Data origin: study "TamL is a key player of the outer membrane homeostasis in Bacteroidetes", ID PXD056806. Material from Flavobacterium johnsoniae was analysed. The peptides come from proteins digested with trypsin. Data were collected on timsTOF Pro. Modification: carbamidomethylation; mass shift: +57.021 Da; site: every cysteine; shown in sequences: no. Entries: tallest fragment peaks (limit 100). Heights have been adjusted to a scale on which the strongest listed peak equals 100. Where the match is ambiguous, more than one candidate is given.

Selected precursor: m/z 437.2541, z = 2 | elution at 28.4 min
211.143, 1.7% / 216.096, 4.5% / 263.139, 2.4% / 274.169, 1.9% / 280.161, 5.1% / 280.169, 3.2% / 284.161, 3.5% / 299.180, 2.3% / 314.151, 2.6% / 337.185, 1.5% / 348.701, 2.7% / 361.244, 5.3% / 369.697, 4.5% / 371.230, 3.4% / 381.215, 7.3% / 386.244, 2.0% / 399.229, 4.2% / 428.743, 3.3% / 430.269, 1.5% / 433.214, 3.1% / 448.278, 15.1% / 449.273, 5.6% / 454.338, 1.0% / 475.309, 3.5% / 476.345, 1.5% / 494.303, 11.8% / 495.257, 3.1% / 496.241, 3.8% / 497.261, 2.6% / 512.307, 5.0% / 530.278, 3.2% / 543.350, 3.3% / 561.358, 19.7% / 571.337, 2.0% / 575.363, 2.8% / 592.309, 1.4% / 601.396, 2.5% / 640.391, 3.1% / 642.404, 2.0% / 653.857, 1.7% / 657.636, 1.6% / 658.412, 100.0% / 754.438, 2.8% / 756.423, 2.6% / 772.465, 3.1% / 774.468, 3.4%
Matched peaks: y3 361.244, y4 448.278, y5 561.358, y6 658.412, y7 772.465, b2 216.096, y4-H2O 430.269, y5-H2O 543.350, y6-H2O 640.391, y7-H2O 754.438, b5-H2O 495.257, b5-NH3 496.241, precursor-NH3²⁺ 428.743, int. PI 211.143, int. PISTL 512.307
What it could be:
* TNPISTLK, confident
Molecular formula: C38H68N10O13; Theoretical neutral mass: 872.4967 Da; Precursor error: -3.5 ppm; Matched intensity: 64%; Backbone bonds with an ion: 5 of 7; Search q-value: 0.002; Neutral mass: 872.494 Da